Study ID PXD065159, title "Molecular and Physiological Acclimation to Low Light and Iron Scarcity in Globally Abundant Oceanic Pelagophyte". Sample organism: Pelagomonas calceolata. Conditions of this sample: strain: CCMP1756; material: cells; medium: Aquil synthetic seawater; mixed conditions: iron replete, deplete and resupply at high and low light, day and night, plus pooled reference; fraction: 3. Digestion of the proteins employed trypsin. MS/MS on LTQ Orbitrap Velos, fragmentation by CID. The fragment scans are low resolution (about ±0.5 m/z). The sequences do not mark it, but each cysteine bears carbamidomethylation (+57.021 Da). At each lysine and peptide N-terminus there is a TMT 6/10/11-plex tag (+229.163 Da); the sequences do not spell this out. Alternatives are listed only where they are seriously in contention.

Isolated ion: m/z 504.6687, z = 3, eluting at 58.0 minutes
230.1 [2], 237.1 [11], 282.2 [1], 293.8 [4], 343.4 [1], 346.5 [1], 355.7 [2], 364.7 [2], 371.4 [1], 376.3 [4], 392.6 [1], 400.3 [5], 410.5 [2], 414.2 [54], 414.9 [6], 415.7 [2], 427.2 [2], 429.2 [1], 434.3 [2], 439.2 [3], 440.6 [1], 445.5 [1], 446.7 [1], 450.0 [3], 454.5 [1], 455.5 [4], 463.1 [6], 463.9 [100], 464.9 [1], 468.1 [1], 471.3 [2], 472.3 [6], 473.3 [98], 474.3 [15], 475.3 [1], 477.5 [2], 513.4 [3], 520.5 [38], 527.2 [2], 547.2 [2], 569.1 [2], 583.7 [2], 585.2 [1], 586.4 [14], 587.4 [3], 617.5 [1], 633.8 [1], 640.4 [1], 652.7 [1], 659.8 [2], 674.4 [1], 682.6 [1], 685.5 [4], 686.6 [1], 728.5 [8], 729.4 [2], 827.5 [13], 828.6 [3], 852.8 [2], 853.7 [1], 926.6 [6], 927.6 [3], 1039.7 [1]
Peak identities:
- 376.3: y1 +K
- 473.3: y2 +P
- 237.1: y2^2
- 586.4: y3 +L
- 293.8: y3^2
- 685.5: y4 +V
- 400.3: b2 +AV
- 513.4: b3 +L
- 728.5: b5 +SQ
- 827.5: b6 +V
- 414.2: b6^2
- 926.6: b7 +V
- 463.9: b7^2
- 520.5: b8^2 +L
- 569.1: b9^2 +P
- 474.3: y2 13C
- 587.4: y3 13C
- 686.6: y4 13C
- 729.4: b5 13C
- 828.6: b6 13C
- 927.6: b7 13C
Matches:
- AVLSQVVLPK | firm
Molecular formula: C65[13C]8H128N14[15N]2O17 | Matched intensity: 83% | Cleavages seen: 7 of 9 | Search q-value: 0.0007 | From protein: Aminotransferase class I/classII large domain-containing protein (PCAL00307_LOCUS19401, A0A7S4ECR5) | Measured neutral mass: 1510.984 Da | Order not fixed by the main ion series: A1-V2, S4-Q5